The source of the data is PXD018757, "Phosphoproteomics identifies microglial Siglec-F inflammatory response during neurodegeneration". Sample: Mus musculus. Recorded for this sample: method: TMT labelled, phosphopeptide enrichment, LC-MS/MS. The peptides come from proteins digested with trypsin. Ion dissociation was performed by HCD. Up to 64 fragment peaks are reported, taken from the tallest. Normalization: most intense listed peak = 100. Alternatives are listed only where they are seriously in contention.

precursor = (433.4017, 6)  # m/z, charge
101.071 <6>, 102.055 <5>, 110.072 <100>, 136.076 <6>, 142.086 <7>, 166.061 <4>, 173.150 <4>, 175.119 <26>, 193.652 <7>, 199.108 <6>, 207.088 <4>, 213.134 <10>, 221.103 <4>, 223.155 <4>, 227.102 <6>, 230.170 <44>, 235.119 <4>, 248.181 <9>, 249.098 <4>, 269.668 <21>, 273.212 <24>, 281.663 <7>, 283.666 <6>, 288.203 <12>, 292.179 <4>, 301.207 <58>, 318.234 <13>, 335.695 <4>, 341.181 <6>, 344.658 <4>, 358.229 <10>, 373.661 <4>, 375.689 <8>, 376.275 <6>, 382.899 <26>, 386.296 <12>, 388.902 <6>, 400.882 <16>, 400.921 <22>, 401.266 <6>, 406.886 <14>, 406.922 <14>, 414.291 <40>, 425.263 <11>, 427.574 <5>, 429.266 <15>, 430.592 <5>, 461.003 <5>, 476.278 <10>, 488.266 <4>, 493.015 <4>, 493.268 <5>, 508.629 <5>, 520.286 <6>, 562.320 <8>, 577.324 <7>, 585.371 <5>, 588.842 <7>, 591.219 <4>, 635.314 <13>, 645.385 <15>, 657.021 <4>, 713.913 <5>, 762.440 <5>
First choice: [+229.1629]-AIPEQHS[+79.9663]PHLK[+229.1629]EQHHIR (0.99)
Modifications: a TMT 6/10/11-plex tag on the N-terminus, phosphorylation on S7 and a TMT 6/10/11-plex tag on K11 | Formula: C106[13C]8H182N33[15N]2O32P | Explained intensity: 57% | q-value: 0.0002 | Species: Mus musculus | Order taken from the database: P3-S7, K11-Q13
Assignments:
101.071 → immonium Q
102.055 → immonium E
110.072 → immonium H
175.119 → y1
199.108 → internal PE-CO
213.134 → y3^2
227.102 → internal PE
230.170 → intact tag
235.119 → internal PH
273.212 → a1
281.663 → y4^2
288.203 → y2
301.207 → b1
386.296 → a2
414.291 → b2
425.263 → y3
430.592 → y8^3
476.278 → y9^3
508.629 → y10^3
562.320 → y4
588.842 → y7^2
645.385 → y8^2
713.913 → y9^2
762.440 → y10^2